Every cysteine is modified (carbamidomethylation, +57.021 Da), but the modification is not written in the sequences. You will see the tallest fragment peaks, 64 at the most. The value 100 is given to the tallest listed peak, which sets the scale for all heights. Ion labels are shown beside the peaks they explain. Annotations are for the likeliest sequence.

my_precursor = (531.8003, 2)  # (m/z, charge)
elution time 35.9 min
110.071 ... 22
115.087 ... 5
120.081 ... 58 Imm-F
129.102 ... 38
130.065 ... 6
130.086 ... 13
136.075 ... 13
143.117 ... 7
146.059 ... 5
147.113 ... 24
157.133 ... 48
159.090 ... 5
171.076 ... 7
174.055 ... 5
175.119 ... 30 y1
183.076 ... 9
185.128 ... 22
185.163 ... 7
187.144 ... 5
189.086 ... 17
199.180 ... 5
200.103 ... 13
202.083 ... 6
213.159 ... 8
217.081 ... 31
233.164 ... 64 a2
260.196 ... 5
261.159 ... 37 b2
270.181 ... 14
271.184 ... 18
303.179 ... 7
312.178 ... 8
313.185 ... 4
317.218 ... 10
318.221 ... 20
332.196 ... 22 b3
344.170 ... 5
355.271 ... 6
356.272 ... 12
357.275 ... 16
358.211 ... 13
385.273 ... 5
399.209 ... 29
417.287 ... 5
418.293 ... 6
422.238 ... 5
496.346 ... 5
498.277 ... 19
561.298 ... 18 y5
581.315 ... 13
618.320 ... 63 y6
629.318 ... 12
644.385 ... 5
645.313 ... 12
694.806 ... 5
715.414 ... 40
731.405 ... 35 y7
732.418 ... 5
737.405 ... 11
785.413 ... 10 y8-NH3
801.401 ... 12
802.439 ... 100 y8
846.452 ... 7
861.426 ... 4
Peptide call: FIAIGPSTTR (0.99)
Mods: none
Formula: C48H79N13O14
Mass error: -0.8 ppm
Share of listed intensity explained: 40%
Cleavages seen: 5 of 9
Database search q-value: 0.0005
Source protein: Uroporphyrinogen-III synthase (Uros, P51163)
Position in protein: 221-230
Organism: Mus musculus
Observed mass: 1061.586 Da

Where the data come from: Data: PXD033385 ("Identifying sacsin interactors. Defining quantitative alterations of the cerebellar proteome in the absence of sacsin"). The study covers Homo sapiens and Mus musculus. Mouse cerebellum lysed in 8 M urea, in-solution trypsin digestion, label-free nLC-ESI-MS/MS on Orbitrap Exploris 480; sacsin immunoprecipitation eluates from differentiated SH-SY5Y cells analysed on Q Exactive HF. The sample: strain: C57BL/6; material: cerebellum; genotype: wild type; extract: whole tissue lysate (8 M urea); method: Orbitrap Exploris 480. The digest was prepared with trypsin. Dissociation method: HCD.